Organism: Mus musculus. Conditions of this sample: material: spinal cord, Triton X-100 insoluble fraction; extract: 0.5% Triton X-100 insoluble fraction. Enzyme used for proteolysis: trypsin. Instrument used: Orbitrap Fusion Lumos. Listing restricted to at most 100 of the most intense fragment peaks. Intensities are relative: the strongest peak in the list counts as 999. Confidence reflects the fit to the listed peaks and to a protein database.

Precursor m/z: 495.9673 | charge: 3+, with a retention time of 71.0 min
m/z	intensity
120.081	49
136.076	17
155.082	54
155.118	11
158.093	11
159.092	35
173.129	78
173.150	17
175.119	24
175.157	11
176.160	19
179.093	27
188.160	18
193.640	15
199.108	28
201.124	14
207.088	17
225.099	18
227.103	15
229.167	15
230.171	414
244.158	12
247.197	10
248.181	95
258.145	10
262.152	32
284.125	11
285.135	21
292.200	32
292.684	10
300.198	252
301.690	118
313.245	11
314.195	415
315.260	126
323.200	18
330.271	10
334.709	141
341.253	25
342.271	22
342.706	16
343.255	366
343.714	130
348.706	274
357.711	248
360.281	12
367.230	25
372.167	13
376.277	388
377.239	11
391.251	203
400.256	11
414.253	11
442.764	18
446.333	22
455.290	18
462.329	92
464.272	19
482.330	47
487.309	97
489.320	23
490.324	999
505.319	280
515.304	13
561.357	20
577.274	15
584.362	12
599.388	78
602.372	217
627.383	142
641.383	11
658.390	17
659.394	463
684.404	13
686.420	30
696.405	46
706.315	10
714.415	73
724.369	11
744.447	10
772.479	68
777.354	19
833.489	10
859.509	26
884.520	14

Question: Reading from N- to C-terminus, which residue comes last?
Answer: That is lysine (K).

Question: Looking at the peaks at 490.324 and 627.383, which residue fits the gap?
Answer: Gap: 137.059 | Match: histidine (H) | Residue mass: 137.059

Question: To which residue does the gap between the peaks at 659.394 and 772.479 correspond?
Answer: The gap equals 113.085 and corresponds to leucine or isoleucine (L/I), which has a residue mass of 113.084.

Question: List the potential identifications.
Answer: (+229.16)-IFHSLGPEK(+229.16) (very strong)

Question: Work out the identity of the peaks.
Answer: 120.08: immonium F, 155.08: internal-GP, 173.13: internal-SL-CO, 199.11: internal-PE-CO, 201.12: internal-SL, 207.09: internal-HS-H2O, 225.10: internal-HS, 227.10: internal-PE, 230.17: tag ion, 244.16: y2-H2O++, 258.15: internal-SLG, 284.13: internal-GPE, 285.14: internal-FH, 292.68: y3-H2O++, 301.69: y3++, 314.20: b3++, 315.26: a1, 343.26: b1, 348.71: b4-H2O++, 357.71: b4++, 372.17: internal-FHS, 376.28: y1, 414.25: b5++, 442.76: b6++, 462.33: a2, 487.31: y2-H2O, 490.32: b2, 505.32: y2, 584.36: y3-H2O, 599.39: a3, 602.37: y3, 627.38: b3, 641.38: y4-H2O, 659.39: y4, 686.42: a4, 696.41: b4-H2O, 714.42: b4, 772.48: y5, 859.51: y6, 884.52: b6

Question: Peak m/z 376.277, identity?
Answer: m/z 376.277 is due to y1, that is, the last residue (K), charge 1+.

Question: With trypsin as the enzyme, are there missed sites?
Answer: None were missed.